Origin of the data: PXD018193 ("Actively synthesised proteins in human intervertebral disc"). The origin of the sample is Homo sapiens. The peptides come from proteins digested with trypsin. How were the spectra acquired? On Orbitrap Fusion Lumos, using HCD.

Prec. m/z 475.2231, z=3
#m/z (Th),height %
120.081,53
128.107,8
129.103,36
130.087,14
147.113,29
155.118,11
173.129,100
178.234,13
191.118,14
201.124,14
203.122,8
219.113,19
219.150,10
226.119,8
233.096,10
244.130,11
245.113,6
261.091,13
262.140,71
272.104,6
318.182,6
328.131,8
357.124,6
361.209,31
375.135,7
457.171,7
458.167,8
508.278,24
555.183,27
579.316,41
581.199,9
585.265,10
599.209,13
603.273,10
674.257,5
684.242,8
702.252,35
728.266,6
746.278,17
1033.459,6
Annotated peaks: 120.081 [F immonium]; 129.103 [y1-H2O]; 130.087 [y1-NH3]; 147.113 [y1]; 173.129 [a2]; 191.118 [int(AF-CO)]; 201.124 [b2]; 219.113 [int(AF)]; 244.130 [y2-H2O]; 245.113 [y2-NH3]; 262.140 [y2]; 318.182 [int(FVA)]; 361.209 [y3]; 508.278 [y4]; 579.316 [y5]; 581.199 [b5-H2O]; 599.209 [b5]; 603.273 [y10-H2O^2]; 728.266 [b6-H2O]; 746.278 [b6]
Sequence: TVMENFVAFVDK with an aluminium ion in place of three protons (+23.958 Da); the site is not settled
P(correct): 90%
Source protein: Albumin (ALB, P02769)
Location: 569-580
Organism: Bos taurus